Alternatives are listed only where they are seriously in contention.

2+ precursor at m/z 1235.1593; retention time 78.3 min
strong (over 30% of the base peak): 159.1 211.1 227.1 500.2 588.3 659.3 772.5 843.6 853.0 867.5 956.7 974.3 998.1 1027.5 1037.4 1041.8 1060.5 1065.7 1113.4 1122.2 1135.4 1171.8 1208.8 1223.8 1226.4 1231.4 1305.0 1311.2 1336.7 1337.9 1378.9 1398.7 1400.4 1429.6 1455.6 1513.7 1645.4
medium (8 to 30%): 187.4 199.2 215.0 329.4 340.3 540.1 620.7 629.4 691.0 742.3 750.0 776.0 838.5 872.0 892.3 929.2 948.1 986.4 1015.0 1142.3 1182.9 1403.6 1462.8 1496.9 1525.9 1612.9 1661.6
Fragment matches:
| m/z | ion |
|---|---|
| 588.3 | y5 |
| 659.3 | y6 +A |
| 772.5 | y7 +L |
| 843.6 | y8 +A |
| 956.7 | y9 +L |
| 1027.5 | y10 +A |
| 1398.7 | y13 +QDQ |
| 1612.9 | y15 +VD |
| 929.2 | y17^2 +ED |
| 986.4 | y18^2 +D |
| 1015.0 | y19^2 +G |
| 1065.7 | y20^2 +T |
| 1122.2 | y21^2 +I |
| 227.1 | b2 +II |
| 340.3 | b3 +I |
| 742.3 | b7 |
| 691.0 | y13-18^2 |
| 199.2 | a2 |
| 1513.7 | y14 or b14 |
| 1226.4 | precursor-18^2 |
Peptide call: IIITGDEDVDQDQALALAIKEAK
Confidence in the match: 99%
Alternative assignments: nothing close
Modified residues: none | Chemical formula: C107H181N27O39 | Calculated monoisotopic mass: 2468.3010 Da | Intensity explained: 35% | Backbone bonds with an ion: 14 of 22 | Protein's organism: Mus musculus | Stretches of unproven order: V9-D10, Q11-Q13, I19-K23

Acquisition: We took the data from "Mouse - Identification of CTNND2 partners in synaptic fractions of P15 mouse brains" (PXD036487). organism=Mus musculus. Recorded for this sample: strain: Swiss; material: brain synaptic membrane fraction; time: postnatal day 15. For digestion, trypsin was used. Precursors were fragmented using HCD; instrument: Orbitrap Fusion. Fragments were measured at unit resolution, so match them within 0.5 m/z.